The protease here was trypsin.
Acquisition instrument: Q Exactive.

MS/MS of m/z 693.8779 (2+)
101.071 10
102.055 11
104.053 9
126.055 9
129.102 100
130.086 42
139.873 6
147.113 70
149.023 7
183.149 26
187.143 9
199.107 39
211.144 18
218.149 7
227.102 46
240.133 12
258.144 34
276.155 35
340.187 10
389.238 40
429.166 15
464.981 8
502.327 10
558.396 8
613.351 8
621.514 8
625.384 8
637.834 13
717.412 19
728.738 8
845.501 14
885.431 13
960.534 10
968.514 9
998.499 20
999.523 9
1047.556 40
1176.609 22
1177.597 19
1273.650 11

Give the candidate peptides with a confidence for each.
IPESDKNTILEK
Certainty: confident, 99%

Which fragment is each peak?
102.055 -> imm. E | 129.102 -> y1-H2O | 130.086 -> y1-NH3 | 147.113 -> y1 | 183.149 -> a2 | 199.107 -> PE-CO internal | 211.144 -> b2 | 227.102 -> PE internal | 258.144 -> y2-H2O | 276.155 -> y2 | 340.187 -> b3 | 389.238 -> y3 | 502.327 -> y4 | 717.412 -> y6 | 845.501 -> y7 | 885.431 -> b8 | 960.534 -> y8 | 1047.556 -> y9 | 1176.609 -> y10 | 1273.650 -> y11